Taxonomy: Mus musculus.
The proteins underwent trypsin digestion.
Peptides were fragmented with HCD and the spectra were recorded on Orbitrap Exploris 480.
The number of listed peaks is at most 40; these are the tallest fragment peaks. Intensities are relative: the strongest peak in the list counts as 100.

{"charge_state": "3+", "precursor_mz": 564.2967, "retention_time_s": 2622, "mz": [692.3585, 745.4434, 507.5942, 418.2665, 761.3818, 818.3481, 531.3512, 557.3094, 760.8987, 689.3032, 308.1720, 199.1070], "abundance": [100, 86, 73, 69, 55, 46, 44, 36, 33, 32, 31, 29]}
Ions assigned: y4 at 418.2665; y5 +I at 531.3512; y7 +DV at 745.4434; y12(2+) at 692.3585; y13(2+) +H at 760.8987; y13(3+) at 507.5942; b3 +AVH at 308.1720; b6 +HDE at 689.3032; b7 +E at 818.3481; y10-H2O(2+) at 557.3094
Candidate: AVHHDEEKDVITGLK
Confidence: confident
Chemical formula: C73H119N21O25 | Calculated mass: 1689.8686 Da | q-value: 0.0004 | Protein: NADPH oxidase 2 (Cybb, Q61093) | Taxon: Mus musculus | Neutral mass: 1689.868 Da | Specificity: one end was not made by the enzyme | Residues the ladder does not order: A1-V2, H4-E6, D9-V10, T12-K15